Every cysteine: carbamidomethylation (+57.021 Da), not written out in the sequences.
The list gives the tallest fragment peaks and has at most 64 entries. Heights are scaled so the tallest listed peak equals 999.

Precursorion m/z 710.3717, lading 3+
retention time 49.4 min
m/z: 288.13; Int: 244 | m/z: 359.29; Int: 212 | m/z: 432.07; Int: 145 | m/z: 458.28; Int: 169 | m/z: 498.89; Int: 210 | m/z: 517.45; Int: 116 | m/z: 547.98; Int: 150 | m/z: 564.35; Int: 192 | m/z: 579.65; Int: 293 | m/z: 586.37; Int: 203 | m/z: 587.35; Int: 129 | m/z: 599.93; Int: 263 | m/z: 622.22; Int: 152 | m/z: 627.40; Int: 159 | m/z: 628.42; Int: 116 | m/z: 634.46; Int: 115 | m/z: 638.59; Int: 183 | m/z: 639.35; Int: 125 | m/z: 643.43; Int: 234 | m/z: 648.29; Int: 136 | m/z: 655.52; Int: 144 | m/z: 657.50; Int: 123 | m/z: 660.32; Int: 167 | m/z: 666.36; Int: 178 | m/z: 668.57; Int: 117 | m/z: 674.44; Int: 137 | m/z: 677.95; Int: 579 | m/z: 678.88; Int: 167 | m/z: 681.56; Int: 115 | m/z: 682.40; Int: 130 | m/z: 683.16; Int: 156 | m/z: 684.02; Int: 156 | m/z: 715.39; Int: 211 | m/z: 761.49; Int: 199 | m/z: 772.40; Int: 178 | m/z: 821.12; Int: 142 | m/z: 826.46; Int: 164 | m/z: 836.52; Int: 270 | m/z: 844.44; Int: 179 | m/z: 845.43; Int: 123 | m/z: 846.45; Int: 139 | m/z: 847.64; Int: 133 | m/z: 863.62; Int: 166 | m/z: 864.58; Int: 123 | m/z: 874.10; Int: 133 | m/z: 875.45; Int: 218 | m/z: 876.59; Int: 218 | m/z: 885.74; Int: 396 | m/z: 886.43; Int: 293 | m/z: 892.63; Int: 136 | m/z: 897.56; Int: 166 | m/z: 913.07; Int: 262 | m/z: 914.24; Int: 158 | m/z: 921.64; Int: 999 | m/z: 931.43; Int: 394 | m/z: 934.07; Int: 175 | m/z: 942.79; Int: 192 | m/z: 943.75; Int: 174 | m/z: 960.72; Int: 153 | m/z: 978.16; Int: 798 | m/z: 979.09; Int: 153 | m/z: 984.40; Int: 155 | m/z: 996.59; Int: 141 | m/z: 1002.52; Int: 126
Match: KQQELQAAVMASEEQVALR (confidence 0.99)
Elemental formula: C89H153N27O31S; Theoretical neutral mass: 2128.0947 Da; Backbone bonds with an ion: 13 of 18; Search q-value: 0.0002; Organism: Trypanosoma cruzi; Residues the ladder does not order: K1-L5, Q6-A7
Peak identities:
288.13 → y(2)
359.29 → y(3)
458.28 → y(4)
498.89 → b(9)++
564.35 → b(10)++
586.37 → y(5)
599.93 → b(11)++
627.40 → b(5)
643.43 → b(12)++ or y(12)-H2O++
715.39 → y(6)
772.40 → b(14)++
826.46 → b(7)
836.52 → b(15)++
844.44 → y(7)
845.43 → y(7) isotope
885.74 → b(16)++
897.56 → b(8)
921.64 → b(17)++
931.43 → y(8)
978.16 → b(18)++
996.59 → b(9)
1002.52 → y(9)

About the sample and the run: Source organism: Trypanosoma cruzi Dm28c. Digestion protease: trypsin. Acquired on LTQ Orbitrap XL ETD. Fragment m/z values are accurate only to about 0.5.